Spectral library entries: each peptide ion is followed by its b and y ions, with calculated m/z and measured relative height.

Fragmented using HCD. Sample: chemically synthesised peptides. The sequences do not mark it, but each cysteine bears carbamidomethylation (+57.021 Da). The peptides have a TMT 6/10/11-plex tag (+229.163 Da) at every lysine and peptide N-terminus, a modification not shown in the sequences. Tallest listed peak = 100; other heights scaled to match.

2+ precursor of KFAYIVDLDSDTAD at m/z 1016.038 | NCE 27
m/z:205.082 ab:2.0 assignment:y2
m/z:306.130 ab:3.0 assignment:y3
m/z:508.189 ab:2.0 assignment:y5
m/z:587.428 ab:6.0 assignment:b1
m/z:623.216 ab:2.0 assignment:y6
m/z:648.392 ab:74.0 assignment:b7^2
m/z:704.934 ab:26.0 assignment:b8^2
m/z:734.497 ab:3.0 assignment:b2
m/z:736.300 ab:4.0 assignment:y7
m/z:762.447 ab:78.0 assignment:b9^2
m/z:805.534 ab:5.0 assignment:b3
m/z:805.963 ab:20.0 assignment:b10^2
m/z:851.326 ab:2.0 assignment:y8
m/z:863.477 ab:100.0 assignment:b11^2
m/z:914.001 ab:58.0 assignment:b12^2
m/z:949.519 ab:35.0 assignment:b13^2
m/z:950.395 ab:2.0 assignment:y9
m/z:968.597 ab:8.0 assignment:b4
m/z:1081.681 ab:12.0 assignment:b5
m/z:1180.749 ab:12.0 assignment:b6
m/z:1295.776 ab:10.0 assignment:b7
m/z:1408.860 ab:5.0 assignment:b8
m/z:1523.887 ab:4.0 assignment:b9
m/z:1610.919 ab:1.0 assignment:b10
m/z:1725.946 ab:1.0 assignment:b11

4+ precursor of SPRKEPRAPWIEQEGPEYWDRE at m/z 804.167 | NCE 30
m/z:304.162 ab:75.0 assignment:y2
m/z:497.717 ab:25.0 assignment:y7^2
m/z:528.832 ab:75.0 assignment:b5^2
m/z:593.026 ab:25.0 assignment:b11^3
m/z:605.268 ab:50.0 assignment:y4
m/z:636.040 ab:100.0 assignment:b12^3
m/z:678.727 ab:75.0 assignment:b13^3
m/z:721.741 ab:100.0 assignment:b14^3
m/z:740.748 ab:100.0 assignment:b15^3
m/z:768.331 ab:75.0 assignment:y5
m/z:816.113 ab:75.0 assignment:b17^3
m/z:953.557 ab:25.0 assignment:b12^2
m/z:970.836 ab:25.0 assignment:b20^3
m/z:994.427 ab:50.0 assignment:y7
m/z:1051.448 ab:75.0 assignment:y8
m/z:1079.503 ab:25.0 assignment:y17^2
m/z:1180.491 ab:25.0 assignment:y9

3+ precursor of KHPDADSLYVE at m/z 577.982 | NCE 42
m/z:148.060 ab:25.0 assignment:y1
m/z:247.129 ab:13.0 assignment:y2
m/z:294.218 ab:3.0 assignment:b1^2
m/z:362.747 ab:19.0 assignment:b2^2
m/z:411.274 ab:2.0 assignment:b3^2
m/z:468.787 ab:52.0 assignment:b4^2
m/z:504.306 ab:8.0 assignment:b5^2
m/z:561.819 ab:100.0 assignment:b6^2
m/z:587.428 ab:12.0 assignment:b1
m/z:605.335 ab:50.0 assignment:b7^2
m/z:661.877 ab:7.0 assignment:b8^2
m/z:724.487 ab:9.0 assignment:b2
m/z:1122.631 ab:2.0 assignment:b6

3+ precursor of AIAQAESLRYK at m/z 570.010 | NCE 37
m/z:301.207 ab:64.1 assignment:b1
m/z:348.224 ab:7.7 assignment:y3^2
m/z:376.276 ab:56.4 assignment:y1
m/z:404.766 ab:10.3 assignment:y4^2
m/z:414.291 ab:48.7 assignment:b2
m/z:448.282 ab:100.0 assignment:y5^2
m/z:485.328 ab:51.3 assignment:b3
m/z:512.803 ab:5.1 assignment:y6^2
m/z:539.339 ab:92.3 assignment:y2
m/z:548.322 ab:12.8 assignment:y7^2
m/z:585.346 ab:23.1 assignment:b9^2
m/z:612.351 ab:15.4 assignment:y8^2
m/z:613.387 ab:61.5 assignment:b4
m/z:647.869 ab:48.7 assignment:y9^2
m/z:666.877 ab:5.1 assignment:b10^2
m/z:684.424 ab:43.6 assignment:b5
m/z:695.440 ab:2.6 assignment:y3
m/z:704.411 ab:51.3 assignment:y10^2
m/z:813.467 ab:41.0 assignment:b6
m/z:895.556 ab:5.1 assignment:y5
m/z:900.499 ab:12.8 assignment:b7
m/z:1013.583 ab:2.6 assignment:b8
m/z:1024.599 ab:2.6 assignment:y6
m/z:1095.636 ab:7.7 assignment:y7
m/z:1223.695 ab:2.6 assignment:y8
m/z:1294.732 ab:7.7 assignment:y9

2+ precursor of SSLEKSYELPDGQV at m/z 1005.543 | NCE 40
m/z:246.145 ab:2.0 assignment:y2
m/z:303.166 ab:2.0 assignment:y3
m/z:317.202 ab:15.0 assignment:b1
m/z:404.234 ab:17.0 assignment:b2
m/z:418.193 ab:1.0 assignment:y4
m/z:515.246 ab:15.0 assignment:y5
m/z:517.318 ab:15.0 assignment:b3
m/z:627.361 ab:35.0 assignment:b7^2
m/z:628.330 ab:3.0 assignment:y6
m/z:646.361 ab:27.0 assignment:b4
m/z:682.867 ab:6.0 assignment:y10^2
m/z:691.882 ab:100.0 assignment:b8^2
m/z:748.424 ab:17.0 assignment:b9^2
m/z:796.950 ab:1.0 assignment:b10^2
m/z:854.464 ab:12.0 assignment:b11^2
m/z:882.975 ab:3.0 assignment:b12^2
m/z:1003.619 ab:8.0 assignment:b5
m/z:1090.651 ab:8.0 assignment:b6
m/z:1253.714 ab:6.0 assignment:b7
m/z:1364.726 ab:2.0 assignment:y10
m/z:1382.757 ab:13.0 assignment:b8
m/z:1495.841 ab:2.0 assignment:b9

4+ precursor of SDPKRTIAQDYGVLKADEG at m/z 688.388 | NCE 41
m/z:205.082 ab:2.0 assignment:y2
m/z:317.202 ab:8.0 assignment:b1
m/z:348.219 ab:1.0 assignment:b5^3
m/z:419.596 ab:1.0 assignment:b7^3
m/z:432.229 ab:100.0 assignment:b2
m/z:443.275 ab:2.0 assignment:b8^3
m/z:443.774 ab:3.0 assignment:b4^2
m/z:485.961 ab:4.0 assignment:b9^3
m/z:521.824 ab:5.0 assignment:b5^2
m/z:524.303 ab:63.0 assignment:b10^3
m/z:578.658 ab:5.0 assignment:b11^3
m/z:597.665 ab:25.0 assignment:b12^3
m/z:628.890 ab:3.0 assignment:b7^2
m/z:630.688 ab:7.0 assignment:b13^3
m/z:664.409 ab:4.0 assignment:b8^2
m/z:668.382 ab:2.0 assignment:b14^3
m/z:728.438 ab:4.0 assignment:b9^2
m/z:748.404 ab:21.0 assignment:y5
m/z:773.774 ab:15.0 assignment:y17^3
m/z:785.951 ab:30.0 assignment:b10^2
m/z:787.468 ab:7.0 assignment:b15^3
m/z:861.488 ab:21.0 assignment:y6
m/z:867.483 ab:8.0 assignment:b11^2
m/z:895.994 ab:28.0 assignment:b12^2
m/z:945.528 ab:9.0 assignment:b13^2
m/z:960.556 ab:3.0 assignment:y7
m/z:1017.578 ab:6.0 assignment:y8
m/z:1180.641 ab:5.0 assignment:y9

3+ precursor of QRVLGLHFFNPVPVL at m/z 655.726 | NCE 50
m/z:120.081 ab:90.0 assignment:immonium F
m/z:132.102 ab:3.0 assignment:y1
m/z:231.170 ab:14.0 assignment:y2
m/z:257.669 ab:5.0 assignment:b2^2
m/z:328.223 ab:11.0 assignment:y3
m/z:358.229 ab:6.0 assignment:b1
m/z:363.745 ab:3.0 assignment:b4^2
m/z:392.256 ab:25.0 assignment:b5^2
m/z:448.798 ab:45.0 assignment:b6^2
m/z:514.330 ab:8.0 assignment:b2
m/z:517.327 ab:100.0 assignment:b7^2
m/z:590.861 ab:11.0 assignment:b8^2
m/z:613.398 ab:2.0 assignment:b3
m/z:664.395 ab:2.0 assignment:b9^2
m/z:721.417 ab:5.0 assignment:b10^2
m/z:726.482 ab:3.0 assignment:b4
m/z:783.504 ab:24.0 assignment:b5
m/z:896.588 ab:45.0 assignment:b6
m/z:1033.647 ab:5.0 assignment:b7

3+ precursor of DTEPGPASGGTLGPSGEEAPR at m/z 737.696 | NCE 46
m/z:175.119 ab:19.0 assignment:y1
m/z:272.172 ab:24.0 assignment:y2
m/z:343.209 ab:21.0 assignment:y3
m/z:345.197 ab:30.0 assignment:b1
m/z:446.245 ab:29.0 assignment:b2
m/z:472.251 ab:15.0 assignment:y4
m/z:557.280 ab:6.0 assignment:y11^2
m/z:575.287 ab:100.0 assignment:b3
m/z:658.315 ab:13.0 assignment:y6
m/z:672.340 ab:11.0 assignment:b4
m/z:729.362 ab:89.0 assignment:b5
m/z:745.348 ab:20.0 assignment:y7
m/z:842.400 ab:25.0 assignment:y8
m/z:897.452 ab:8.0 assignment:b7
m/z:899.422 ab:45.0 assignment:y9
m/z:984.484 ab:3.0 assignment:b8
m/z:1012.506 ab:6.0 assignment:y10

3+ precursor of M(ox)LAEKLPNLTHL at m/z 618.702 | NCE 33
m/z:269.161 ab:100.0 assignment:y2
m/z:370.208 ab:20.3 assignment:y3
m/z:377.206 ab:3.8 assignment:b1
m/z:483.293 ab:3.8 assignment:y4
m/z:490.290 ab:1.3 assignment:b2
m/z:524.317 ab:13.9 assignment:b5^2
m/z:561.327 ab:1.3 assignment:b3
m/z:580.859 ab:48.1 assignment:b6^2
m/z:582.869 ab:2.5 assignment:y8^2
m/z:682.909 ab:1.3 assignment:y10^2
m/z:686.407 ab:26.6 assignment:b8^2
m/z:690.369 ab:1.3 assignment:b4
m/z:694.388 ab:6.3 assignment:y6
m/z:742.949 ab:26.6 assignment:b9^2
m/z:793.473 ab:53.2 assignment:b10^2

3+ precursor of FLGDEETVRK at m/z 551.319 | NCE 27
m/z:316.226 ab:2.0 assignment:y3^2
m/z:366.750 ab:32.0 assignment:y4^2
m/z:376.276 ab:6.0 assignment:y1
m/z:377.239 ab:4.0 assignment:b1
m/z:431.271 ab:26.0 assignment:y5^2
m/z:490.323 ab:3.0 assignment:b2
m/z:495.793 ab:100.0 assignment:y6^2
m/z:581.817 ab:4.0 assignment:y8^2
m/z:638.359 ab:5.0 assignment:y9^2
m/z:638.840 ab:3.0 assignment:b9^2
m/z:662.371 ab:21.0 assignment:b4
m/z:791.414 ab:6.0 assignment:b5
m/z:920.456 ab:5.0 assignment:b6

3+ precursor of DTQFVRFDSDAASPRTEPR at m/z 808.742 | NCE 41
m/z:175.119 ab:33.0 assignment:y1
m/z:272.172 ab:100.0 assignment:y2
m/z:345.197 ab:20.0 assignment:b1
m/z:378.212 ab:2.0 assignment:y6^2
m/z:401.214 ab:1.0 assignment:y3
m/z:446.245 ab:8.0 assignment:b2
m/z:457.246 ab:1.0 assignment:y8^2
m/z:488.774 ab:7.0 assignment:b6^2
m/z:492.765 ab:14.0 assignment:y9^2
m/z:502.262 ab:7.0 assignment:y4
m/z:562.309 ab:2.0 assignment:b7^2
m/z:574.303 ab:25.0 assignment:b3
m/z:593.794 ab:3.0 assignment:y11^2
m/z:619.822 ab:21.0 assignment:b8^2
m/z:663.338 ab:2.0 assignment:b9^2
m/z:720.852 ab:23.0 assignment:b10^2
m/z:721.372 ab:33.0 assignment:b4
m/z:755.416 ab:1.0 assignment:y6
m/z:756.370 ab:7.0 assignment:b11^2
m/z:791.889 ab:6.0 assignment:b12^2
m/z:820.440 ab:8.0 assignment:b5
m/z:835.405 ab:6.0 assignment:b13^2
m/z:984.522 ab:4.0 assignment:y9
m/z:989.990 ab:2.0 assignment:y17^2
m/z:1012.505 ab:1.0 assignment:b16^2
m/z:1040.514 ab:1.0 assignment:y18^2
m/z:1077.027 ab:2.0 assignment:b17^2
m/z:1099.549 ab:1.0 assignment:y10
m/z:1125.553 ab:4.0 assignment:b18^2
m/z:1186.581 ab:1.0 assignment:y11
m/z:1238.637 ab:3.0 assignment:b8
m/z:1440.696 ab:2.0 assignment:b10

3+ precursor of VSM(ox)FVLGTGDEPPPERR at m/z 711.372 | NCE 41
m/z:166.114 ab:16.0 assignment:y2^2
m/z:175.119 ab:40.0 assignment:y1
m/z:279.161 ab:10.0 assignment:y4^2
m/z:327.688 ab:53.0 assignment:y5^2
m/z:329.239 ab:20.0 assignment:b1
m/z:331.220 ab:16.0 assignment:y2
m/z:376.214 ab:100.0 assignment:y6^2
m/z:416.271 ab:14.0 assignment:b2
m/z:440.735 ab:22.0 assignment:y7^2
m/z:526.760 ab:6.0 assignment:y9^2
m/z:557.315 ab:19.0 assignment:y4
m/z:563.306 ab:27.0 assignment:b3
m/z:605.794 ab:6.0 assignment:y11^2
m/z:654.368 ab:21.0 assignment:y5
m/z:662.336 ab:4.0 assignment:y12^2
m/z:710.374 ab:30.0 assignment:b4
m/z:711.870 ab:2.0 assignment:y13^2
m/z:751.421 ab:32.0 assignment:y6
m/z:809.443 ab:16.0 assignment:b5
m/z:880.464 ab:5.0 assignment:y7
m/z:922.527 ab:4.0 assignment:b6
m/z:979.548 ab:1.0 assignment:b7
m/z:1052.512 ab:2.0 assignment:y9
m/z:1210.581 ab:2.0 assignment:y11